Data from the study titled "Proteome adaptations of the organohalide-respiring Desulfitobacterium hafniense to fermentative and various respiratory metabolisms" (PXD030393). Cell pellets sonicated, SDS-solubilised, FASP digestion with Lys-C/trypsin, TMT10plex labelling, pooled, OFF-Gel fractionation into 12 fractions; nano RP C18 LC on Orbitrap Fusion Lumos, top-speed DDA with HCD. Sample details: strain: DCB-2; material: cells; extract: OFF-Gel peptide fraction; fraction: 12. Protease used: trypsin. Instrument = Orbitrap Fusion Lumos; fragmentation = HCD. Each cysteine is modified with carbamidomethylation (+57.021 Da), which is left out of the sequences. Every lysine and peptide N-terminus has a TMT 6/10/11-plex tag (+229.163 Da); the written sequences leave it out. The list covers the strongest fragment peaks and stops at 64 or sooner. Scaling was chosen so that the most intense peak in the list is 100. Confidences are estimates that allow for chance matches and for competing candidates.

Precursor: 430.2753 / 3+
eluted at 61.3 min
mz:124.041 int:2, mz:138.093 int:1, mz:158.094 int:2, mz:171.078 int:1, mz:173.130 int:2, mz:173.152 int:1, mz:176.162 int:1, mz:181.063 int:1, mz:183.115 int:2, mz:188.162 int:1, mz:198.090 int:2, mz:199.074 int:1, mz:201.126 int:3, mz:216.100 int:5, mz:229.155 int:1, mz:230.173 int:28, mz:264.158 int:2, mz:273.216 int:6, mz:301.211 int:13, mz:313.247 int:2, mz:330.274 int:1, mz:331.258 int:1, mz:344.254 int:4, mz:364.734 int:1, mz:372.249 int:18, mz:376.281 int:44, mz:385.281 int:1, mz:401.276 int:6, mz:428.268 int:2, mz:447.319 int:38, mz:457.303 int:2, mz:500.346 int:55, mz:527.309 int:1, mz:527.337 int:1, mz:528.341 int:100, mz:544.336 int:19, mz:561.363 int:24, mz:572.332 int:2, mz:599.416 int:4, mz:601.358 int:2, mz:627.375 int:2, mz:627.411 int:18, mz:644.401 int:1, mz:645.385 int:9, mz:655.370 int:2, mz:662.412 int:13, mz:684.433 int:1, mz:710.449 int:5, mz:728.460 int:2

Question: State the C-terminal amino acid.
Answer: K, that is, lysine.

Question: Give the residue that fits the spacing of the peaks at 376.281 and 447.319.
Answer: The gap equals 71.038 and corresponds to alanine (A), which has a residue mass of 71.037.

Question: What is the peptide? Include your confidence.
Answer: AAGVVTNAK
Conf.: 99%

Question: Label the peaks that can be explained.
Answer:
173.130: int VT-CO
183.115: int VT-H2O
198.090: int TN-H2O
201.126: int VT
216.100: int TN
230.173: whole tag
273.216: a1
301.211: b1
344.254: a2
372.249: b2
376.281: y1
401.276: a3
447.319: y2
500.346: a4
528.341: b4
544.336: y3-NH3
561.363: y3
599.416: a5
627.411: b5
644.401: y4-H2O
645.385: y4-NH3
662.412: y4
710.449: b6-H2O
728.460: b6

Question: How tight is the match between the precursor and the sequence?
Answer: The computed m/z is 430.2712; the error is therefore +9.6 ppm.

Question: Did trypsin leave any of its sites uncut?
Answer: The peptide contains none.